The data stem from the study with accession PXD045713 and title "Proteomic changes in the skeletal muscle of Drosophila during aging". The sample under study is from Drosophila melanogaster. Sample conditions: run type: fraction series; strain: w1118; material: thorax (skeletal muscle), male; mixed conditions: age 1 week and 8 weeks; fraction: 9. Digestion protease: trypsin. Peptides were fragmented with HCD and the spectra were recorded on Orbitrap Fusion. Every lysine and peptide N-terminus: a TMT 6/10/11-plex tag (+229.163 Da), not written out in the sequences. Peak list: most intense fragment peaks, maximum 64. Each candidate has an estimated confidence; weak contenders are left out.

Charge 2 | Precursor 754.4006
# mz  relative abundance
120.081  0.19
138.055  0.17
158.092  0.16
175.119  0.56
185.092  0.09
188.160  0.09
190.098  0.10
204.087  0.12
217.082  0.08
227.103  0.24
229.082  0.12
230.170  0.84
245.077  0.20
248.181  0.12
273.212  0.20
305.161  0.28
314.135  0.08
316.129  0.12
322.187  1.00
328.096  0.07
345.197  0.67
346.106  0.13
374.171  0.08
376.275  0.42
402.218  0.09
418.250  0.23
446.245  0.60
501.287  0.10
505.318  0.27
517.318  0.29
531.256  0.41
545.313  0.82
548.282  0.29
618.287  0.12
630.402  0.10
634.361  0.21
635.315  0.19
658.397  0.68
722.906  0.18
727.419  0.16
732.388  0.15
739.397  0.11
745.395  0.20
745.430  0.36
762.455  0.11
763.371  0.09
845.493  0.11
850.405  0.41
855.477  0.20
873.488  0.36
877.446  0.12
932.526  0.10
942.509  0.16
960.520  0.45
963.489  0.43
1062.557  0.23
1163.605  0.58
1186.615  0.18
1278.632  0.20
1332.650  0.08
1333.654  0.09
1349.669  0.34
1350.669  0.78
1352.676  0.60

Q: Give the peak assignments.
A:
175.119 y1 +R
322.187 y2 +F
548.282 y4 +PE
635.315 y5 +S
763.371 y6 +Q
850.405 y7 +S
963.489 y8 +L
1062.557 y9 +V
1163.605 y10 +T
345.197 b1 +D
446.245 b2 +T
545.313 b3 +V
658.397 b4 +L
745.430 b5 +S
873.488 b6 +Q
960.520 b7 +S
1186.615 b9 +PE
158.092 y1-NH3
305.161 y2-NH3
531.256 y4-NH3
618.287 y5-NH3
727.419 b5-H2O
855.477 b6-H2O
942.509 b7-H2O
418.250 a2
517.318 a3
630.402 a4
845.493 a6
932.526 a7
745.395 precursor-H2O^2
185.092 int(SP)
227.103 int(PE)
314.135 int(SPE)
374.171 int(PEF)
120.081 imm. F
230.170 intact tag

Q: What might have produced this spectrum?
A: DTVLSQSPEFR
Match probability: 0.99